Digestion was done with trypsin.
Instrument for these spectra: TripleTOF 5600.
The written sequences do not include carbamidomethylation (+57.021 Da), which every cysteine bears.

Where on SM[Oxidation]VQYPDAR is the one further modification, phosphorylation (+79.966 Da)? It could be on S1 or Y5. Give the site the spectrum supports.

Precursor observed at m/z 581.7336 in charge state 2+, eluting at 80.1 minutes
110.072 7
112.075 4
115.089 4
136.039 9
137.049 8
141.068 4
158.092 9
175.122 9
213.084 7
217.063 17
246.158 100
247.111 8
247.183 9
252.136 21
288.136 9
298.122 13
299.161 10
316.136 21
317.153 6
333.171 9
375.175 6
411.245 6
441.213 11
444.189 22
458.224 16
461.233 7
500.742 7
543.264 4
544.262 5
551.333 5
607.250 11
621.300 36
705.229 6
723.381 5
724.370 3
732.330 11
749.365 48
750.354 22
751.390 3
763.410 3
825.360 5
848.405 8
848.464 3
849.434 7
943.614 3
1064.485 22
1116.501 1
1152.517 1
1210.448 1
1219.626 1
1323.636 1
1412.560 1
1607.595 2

y5 at 621.300 and y6 at 749.365 will fit S1 but will not fit Y5. S1 carries the modification: S[Phospho]M[Oxidation]VQYPDAR.

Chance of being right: 99%
Fragment matches:
y1-NH3 158.092
y1 175.122
b2-H3PO4 217.063
y2 246.158
internal M[Oxidation]V 247.111
b3-H3PO4 316.136
internal M[Oxidation]VQ 375.175
y4-NH3 441.213
b4-H3PO4 444.189
b5-H3PO4 607.250
y5 621.300
b5 705.229
y6-NH3 732.330
y6 749.365